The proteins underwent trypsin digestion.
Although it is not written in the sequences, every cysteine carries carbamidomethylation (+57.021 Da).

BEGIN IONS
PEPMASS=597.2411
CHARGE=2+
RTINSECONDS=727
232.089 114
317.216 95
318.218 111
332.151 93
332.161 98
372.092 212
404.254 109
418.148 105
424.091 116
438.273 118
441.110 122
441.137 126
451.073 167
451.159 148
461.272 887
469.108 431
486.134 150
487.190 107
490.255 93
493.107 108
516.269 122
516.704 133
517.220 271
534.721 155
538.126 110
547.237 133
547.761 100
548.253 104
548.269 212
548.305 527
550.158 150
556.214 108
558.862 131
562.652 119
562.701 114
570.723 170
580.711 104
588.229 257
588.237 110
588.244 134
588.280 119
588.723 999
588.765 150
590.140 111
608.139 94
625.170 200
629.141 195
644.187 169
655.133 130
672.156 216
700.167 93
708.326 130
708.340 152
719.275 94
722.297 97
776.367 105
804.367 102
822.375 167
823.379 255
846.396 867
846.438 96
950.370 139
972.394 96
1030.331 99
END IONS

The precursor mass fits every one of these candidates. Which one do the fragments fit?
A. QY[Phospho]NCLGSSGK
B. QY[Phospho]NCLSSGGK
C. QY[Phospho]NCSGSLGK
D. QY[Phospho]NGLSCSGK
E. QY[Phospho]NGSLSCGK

Answer: C, QY[Phospho]NCSGSLGK.

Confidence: 99%
Assigned peaks: 317.22 y3; 372.09 b2; 404.25 y4; 461.27 y5; 469.11 b3-NH3; 486.13 b3; 548.25 precursor-H3PO4²⁺; 548.31 y6; 588.23 precursor-H2O²⁺; 588.72 precursor-NH3²⁺; 629.14 b4-NH3; 708.34 y7; 804.37 y8-H2O; 822.38 y8; 1030.33 b9-NH3